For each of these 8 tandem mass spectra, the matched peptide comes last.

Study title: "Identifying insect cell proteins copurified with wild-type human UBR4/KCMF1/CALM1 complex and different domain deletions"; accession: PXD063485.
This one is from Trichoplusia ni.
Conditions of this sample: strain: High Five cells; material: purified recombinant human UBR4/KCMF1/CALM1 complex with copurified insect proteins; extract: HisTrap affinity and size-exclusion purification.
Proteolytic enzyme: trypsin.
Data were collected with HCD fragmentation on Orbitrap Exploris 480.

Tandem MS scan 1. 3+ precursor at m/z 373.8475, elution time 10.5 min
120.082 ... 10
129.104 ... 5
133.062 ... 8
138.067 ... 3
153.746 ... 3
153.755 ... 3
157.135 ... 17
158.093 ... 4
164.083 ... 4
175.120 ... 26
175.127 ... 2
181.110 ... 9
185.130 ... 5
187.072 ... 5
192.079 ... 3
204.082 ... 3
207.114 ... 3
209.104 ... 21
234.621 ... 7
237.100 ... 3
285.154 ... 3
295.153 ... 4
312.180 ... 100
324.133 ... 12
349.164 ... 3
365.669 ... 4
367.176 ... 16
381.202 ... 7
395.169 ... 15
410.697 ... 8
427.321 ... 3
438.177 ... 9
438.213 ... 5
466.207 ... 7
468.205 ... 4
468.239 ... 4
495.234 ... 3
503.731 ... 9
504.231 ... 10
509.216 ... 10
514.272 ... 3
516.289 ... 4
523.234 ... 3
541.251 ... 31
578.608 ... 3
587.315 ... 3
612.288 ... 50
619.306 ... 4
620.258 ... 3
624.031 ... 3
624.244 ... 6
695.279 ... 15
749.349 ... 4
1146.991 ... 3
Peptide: LADAHAGGDHR [0.99]
Assigned peaks:
| m/z | ion |
|---|---|
| 175.120 | y1+ +R |
| 312.180 | y2+ +H |
| 541.251 | y5+ +GGD |
| 612.288 | y6+ +A |
| 749.349 | y7+ +H |
| 410.697 | y8++ +A |
| 503.731 | y10++ +AD |
| 185.130 | b2+ +LA |
| 158.093 | y1-NH3+ |
| 295.153 | y2-NH3+ |
| 157.135 | a2+ |
| 181.110 | int AH-CO |
| 187.072 | int AD |
| 209.104 | int AH |
| 324.133 | int DAH |
| 395.169 | int ADAH |
| 504.231 | y10++ isotope |

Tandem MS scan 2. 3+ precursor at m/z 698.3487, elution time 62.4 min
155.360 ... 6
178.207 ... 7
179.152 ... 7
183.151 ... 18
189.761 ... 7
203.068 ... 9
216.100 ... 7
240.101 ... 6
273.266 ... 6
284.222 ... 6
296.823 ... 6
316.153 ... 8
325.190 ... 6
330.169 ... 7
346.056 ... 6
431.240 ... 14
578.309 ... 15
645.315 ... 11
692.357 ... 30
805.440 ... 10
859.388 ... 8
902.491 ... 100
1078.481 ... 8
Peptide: SDISELMTNSLPINFANAR [0.99]
Assigned peaks:
| m/z | ion |
|---|---|
| 431.240 | y4+ |
| 578.309 | y5+ +F |
| 692.357 | y6+ +N |
| 805.440 | y7+ +I |
| 902.491 | y8+ +P |
| 203.068 | b2+ +SD |
| 316.153 | b3+ +I |
| 645.315 | b6+ +SEL |
| 1078.481 | b10+ |
| 859.388 | b8-H2O+ |
| 216.100 | int TN |
| 325.190 | int PIN |
| 330.169 | int ISE |

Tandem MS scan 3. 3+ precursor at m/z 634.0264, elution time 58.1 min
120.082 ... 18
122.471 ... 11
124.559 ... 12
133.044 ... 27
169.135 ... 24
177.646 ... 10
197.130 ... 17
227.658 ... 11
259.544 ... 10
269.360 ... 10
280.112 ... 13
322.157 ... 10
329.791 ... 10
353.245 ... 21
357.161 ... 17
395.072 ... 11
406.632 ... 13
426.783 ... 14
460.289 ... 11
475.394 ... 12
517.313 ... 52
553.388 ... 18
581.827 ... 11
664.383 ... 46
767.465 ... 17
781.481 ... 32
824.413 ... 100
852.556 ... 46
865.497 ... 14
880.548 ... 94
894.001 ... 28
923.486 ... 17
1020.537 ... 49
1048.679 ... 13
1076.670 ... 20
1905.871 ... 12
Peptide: LGLLRPMVPVC[+57.0215]FGVVSR [0.99]
Assigned peaks:
| m/z | ion |
|---|---|
| 460.289 | y4+ |
| 517.313 | y5+ +G |
| 664.383 | y6+ +F |
| 824.413 | y7+ +C[+57.0215] |
| 923.486 | y8+ +V |
| 1020.537 | y9+ +P |
| 865.497 | y15++ |
| 894.001 | y16++ +G |
| 553.388 | b5+ |
| 781.481 | b7+ +PM |
| 880.548 | b8+ +V |
| 1076.670 | b10+ +PV |
| 852.556 | a8+ |
| 1048.679 | a10+ |
| 169.135 | int VP-CO |
| 197.130 | int VP |
| 357.161 | int PVC[+57.0215] |
| 120.082 | Imm-F |
| 133.044 | Imm-C(cam) |

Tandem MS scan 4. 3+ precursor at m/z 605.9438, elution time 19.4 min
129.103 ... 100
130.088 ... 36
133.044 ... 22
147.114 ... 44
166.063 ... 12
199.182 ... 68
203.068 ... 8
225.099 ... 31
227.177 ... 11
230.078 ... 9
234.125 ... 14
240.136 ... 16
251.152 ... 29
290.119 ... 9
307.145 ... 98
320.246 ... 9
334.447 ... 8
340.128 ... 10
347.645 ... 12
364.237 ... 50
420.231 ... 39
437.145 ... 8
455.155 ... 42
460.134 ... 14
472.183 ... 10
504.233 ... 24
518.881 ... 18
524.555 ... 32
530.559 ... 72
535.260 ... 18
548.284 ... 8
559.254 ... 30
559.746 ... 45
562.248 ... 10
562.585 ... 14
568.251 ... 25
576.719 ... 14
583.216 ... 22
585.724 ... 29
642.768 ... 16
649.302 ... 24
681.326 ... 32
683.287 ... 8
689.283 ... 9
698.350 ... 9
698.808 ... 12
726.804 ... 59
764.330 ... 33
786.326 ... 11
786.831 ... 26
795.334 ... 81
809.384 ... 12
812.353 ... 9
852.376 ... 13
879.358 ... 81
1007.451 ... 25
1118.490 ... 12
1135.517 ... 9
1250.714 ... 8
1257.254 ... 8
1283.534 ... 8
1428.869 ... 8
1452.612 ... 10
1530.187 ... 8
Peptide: ILHSDDQKDDNDLC[+57.0215]K [0.99]
Assigned peaks:
| m/z | ion |
|---|---|
| 147.114 | y1+ +K |
| 307.145 | y2+ +C[+57.0215] |
| 420.231 | y3+ +L |
| 535.260 | y4+ +D |
| 649.302 | y5+ +N |
| 764.330 | y6+ +D |
| 879.358 | y7+ +D |
| 1007.451 | y8+ +K |
| 504.233 | y8++ |
| 1135.517 | y9+ +Q |
| 683.287 | y11++ +DD |
| 1452.612 | y12+ +S |
| 726.804 | y12++ |
| 795.334 | y13++ +H |
| 530.559 | y13+++ |
| 568.251 | y14+++ +L |
| 227.177 | b2+ +IL |
| 364.237 | b3+ +H |
| 681.326 | b6+ +SDD |
| 809.384 | b7+ +Q |
| 698.808 | b12++ |
| 129.103 | y1-H2O+ |
| 130.088 | y1-NH3+ |
| 290.119 | y2-NH3+ |
| 1118.490 | y9-NH3+ |
| 559.254 | y9-H2O++ |
| 559.746 | y9-NH3++ |
| 786.326 | y13-H2O++ |
| 548.284 | b5-H2O+ |
| 199.182 | a2+ |
| 203.068 | int SD |
| 225.099 | int HS |
| 230.078 | int DN |
| 251.152 | int LH |
| 340.128 | int HSD |
| 455.155 | int HSDD |
| 460.134 | int DDND |
| 133.044 | Imm-C(cam) |

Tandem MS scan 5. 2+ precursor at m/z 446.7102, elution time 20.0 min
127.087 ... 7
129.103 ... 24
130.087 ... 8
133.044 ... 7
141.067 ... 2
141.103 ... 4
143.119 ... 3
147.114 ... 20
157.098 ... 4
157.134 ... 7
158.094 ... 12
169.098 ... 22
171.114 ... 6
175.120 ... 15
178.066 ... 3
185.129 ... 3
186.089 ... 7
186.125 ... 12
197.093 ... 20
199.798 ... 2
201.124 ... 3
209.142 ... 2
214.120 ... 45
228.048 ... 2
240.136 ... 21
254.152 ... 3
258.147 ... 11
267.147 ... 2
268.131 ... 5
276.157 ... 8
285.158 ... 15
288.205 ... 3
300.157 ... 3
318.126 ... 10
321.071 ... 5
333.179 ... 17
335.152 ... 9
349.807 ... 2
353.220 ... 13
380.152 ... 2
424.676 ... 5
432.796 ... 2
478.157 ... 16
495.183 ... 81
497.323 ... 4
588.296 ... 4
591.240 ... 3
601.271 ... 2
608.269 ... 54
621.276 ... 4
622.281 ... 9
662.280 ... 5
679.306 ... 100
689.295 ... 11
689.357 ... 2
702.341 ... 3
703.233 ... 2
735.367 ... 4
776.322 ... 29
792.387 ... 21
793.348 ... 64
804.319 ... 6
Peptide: VNALC[+57.0215]C[+57.0215]R [0.99]
Assigned peaks:
| m/z | ion |
|---|---|
| 175.120 | y1+ +R |
| 335.152 | y2+ +C[+57.0215] |
| 495.183 | y3+ +C[+57.0215] |
| 608.269 | y4+ +L |
| 679.306 | y5+ +A |
| 793.348 | y6+ +N |
| 214.120 | b2+ +VN |
| 285.158 | b3+ +A |
| 158.094 | y1-NH3+ |
| 318.126 | y2-NH3+ |
| 478.157 | y3-NH3+ |
| 591.240 | y4-NH3+ |
| 662.280 | y5-NH3+ |
| 776.322 | y6-NH3+ |
| 197.093 | b2-NH3+ |
| 267.147 | b3-H2O+ |
| 268.131 | b3-NH3+ |
| 186.125 | a2+ |
| 157.134 | int AL-CO |
| 185.129 | int AL |
| 186.089 | int NA |
| 321.071 | int C[+57.0215]C[+57.0215] |
| 133.044 | Imm-C(cam) |

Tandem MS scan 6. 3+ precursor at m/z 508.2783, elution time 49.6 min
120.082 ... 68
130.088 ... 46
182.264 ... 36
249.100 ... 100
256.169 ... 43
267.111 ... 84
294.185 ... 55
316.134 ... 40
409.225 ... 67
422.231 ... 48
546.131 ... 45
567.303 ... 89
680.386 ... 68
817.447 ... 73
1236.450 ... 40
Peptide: EHAALAIHLLC[+57.0215]FK [0.90]
Assigned peaks:
| m/z | ion |
|---|---|
| 294.185 | y2+ +FK |
| 567.303 | y4+ +LC[+57.0215] |
| 680.386 | y5+ +L |
| 817.447 | y6+ +H |
| 409.225 | y6++ |
| 267.111 | b2+ +EH |
| 422.231 | b8++ |
| 130.088 | y1-NH3+ |
| 249.100 | b2-H2O+ |
| 256.169 | int AAL |
| 120.082 | Imm-F |

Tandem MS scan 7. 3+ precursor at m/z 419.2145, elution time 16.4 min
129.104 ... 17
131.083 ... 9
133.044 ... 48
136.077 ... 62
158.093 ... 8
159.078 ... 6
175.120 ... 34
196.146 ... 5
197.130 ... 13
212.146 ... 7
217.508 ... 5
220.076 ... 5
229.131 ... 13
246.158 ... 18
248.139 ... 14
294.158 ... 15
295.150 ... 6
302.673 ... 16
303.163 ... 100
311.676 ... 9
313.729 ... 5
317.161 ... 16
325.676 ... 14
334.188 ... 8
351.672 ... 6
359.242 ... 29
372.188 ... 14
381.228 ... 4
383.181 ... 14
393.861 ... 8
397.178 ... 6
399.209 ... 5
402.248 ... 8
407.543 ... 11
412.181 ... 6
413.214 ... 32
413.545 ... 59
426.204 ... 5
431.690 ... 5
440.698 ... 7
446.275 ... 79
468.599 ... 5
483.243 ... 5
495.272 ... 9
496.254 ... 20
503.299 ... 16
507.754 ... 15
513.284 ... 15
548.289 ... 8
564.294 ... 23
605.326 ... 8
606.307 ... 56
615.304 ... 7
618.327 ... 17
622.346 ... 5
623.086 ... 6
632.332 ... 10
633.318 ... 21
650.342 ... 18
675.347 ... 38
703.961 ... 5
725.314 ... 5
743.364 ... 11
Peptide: QLRDHC[+57.0215]SLAR [0.99]
Assigned peaks:
| m/z | ion |
|---|---|
| 175.120 | y1+ +R |
| 246.158 | y2+ +A |
| 359.242 | y3+ +L |
| 446.275 | y4+ +S |
| 606.307 | y5+ +C[+57.0215] |
| 743.364 | y6+ +H |
| 372.188 | y6++ |
| 507.754 | y8++ +RD |
| 564.294 | y9++ +L |
| 513.284 | b4+ |
| 650.342 | b5+ +H |
| 325.676 | b5++ |
| 158.093 | y1-NH3+ |
| 229.131 | y2-NH3+ |
| 381.228 | b3-NH3+ |
| 495.272 | b4-H2O+ |
| 496.254 | b4-NH3+ |
| 248.139 | b4-H2O++ |
| 632.332 | b5-H2O+ |
| 633.318 | b5-NH3+ |
| 317.161 | b5-NH3++ |
| 397.178 | b6-NH3++ |
| 440.698 | b7-NH3++ |
| 622.346 | a5+ |
| 413.214 | p-H2O+++ |
| 413.545 | p-NH3+++ |
| 133.044 | Imm-C(cam) |

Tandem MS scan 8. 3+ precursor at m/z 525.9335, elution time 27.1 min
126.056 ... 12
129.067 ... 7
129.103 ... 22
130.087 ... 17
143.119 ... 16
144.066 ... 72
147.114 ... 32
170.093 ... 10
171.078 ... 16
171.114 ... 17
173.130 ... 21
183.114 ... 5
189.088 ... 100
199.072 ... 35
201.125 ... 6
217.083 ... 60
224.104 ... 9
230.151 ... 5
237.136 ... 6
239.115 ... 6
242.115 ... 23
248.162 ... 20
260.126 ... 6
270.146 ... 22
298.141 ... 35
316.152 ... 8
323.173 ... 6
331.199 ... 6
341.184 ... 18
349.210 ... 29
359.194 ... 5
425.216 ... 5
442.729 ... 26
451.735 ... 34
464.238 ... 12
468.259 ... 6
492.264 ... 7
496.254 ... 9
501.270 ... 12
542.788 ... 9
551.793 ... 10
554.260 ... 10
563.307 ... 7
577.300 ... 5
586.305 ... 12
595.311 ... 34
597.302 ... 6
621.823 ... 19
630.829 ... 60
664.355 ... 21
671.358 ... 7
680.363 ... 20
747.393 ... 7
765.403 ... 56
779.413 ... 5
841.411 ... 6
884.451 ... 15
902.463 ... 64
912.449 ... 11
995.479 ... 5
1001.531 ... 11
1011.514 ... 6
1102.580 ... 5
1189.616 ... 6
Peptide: DTVASTVHTTVDTTK [0.99]
Assigned peaks:
| m/z | ion |
|---|---|
| 147.114 | y1+ +K |
| 248.162 | y2+ +T |
| 349.210 | y3+ +T |
| 464.238 | y4+ +D |
| 563.307 | y5+ +V |
| 664.355 | y6+ +T |
| 765.403 | y7+ +T |
| 902.463 | y8+ +H |
| 451.735 | y8++ |
| 1001.531 | y9+ +V |
| 501.270 | y9++ |
| 1102.580 | y10+ +T |
| 551.793 | y10++ |
| 1189.616 | y11+ +S |
| 595.311 | y11++ |
| 630.829 | y12++ +A |
| 680.363 | y13++ +V |
| 217.083 | b2+ +DT |
| 316.152 | b3+ +V |
| 912.449 | b9+ |
| 129.103 | y1-H2O+ |
| 130.087 | y1-NH3+ |
| 230.151 | y2-H2O+ |
| 331.199 | y3-H2O+ |
| 747.393 | y7-H2O+ |
| 884.451 | y8-H2O+ |
| 442.729 | y8-H2O++ |
| 492.264 | y9-H2O++ |
| 542.788 | y10-H2O++ |
| 586.305 | y11-H2O++ |
| 621.823 | y12-H2O++ |
| 671.358 | y13-H2O++ |
| 199.072 | b2-H2O+ |
| 298.141 | b3-H2O+ |
| 995.479 | b10-H2O+ |
| 189.088 | a2+ |
| 143.119 | int VA-CO |
| 171.114 | int VA |
| 173.130 | int TV-CO |
| 183.114 | int TV-H2O |
| 201.125 | int TV |
| 237.136 | int VH |
| 239.115 | int HT |
| 242.115 | int AST-H2O |
| 260.126 | int AST |
| 359.194 | int TVAS |
| 425.216 | int STVH |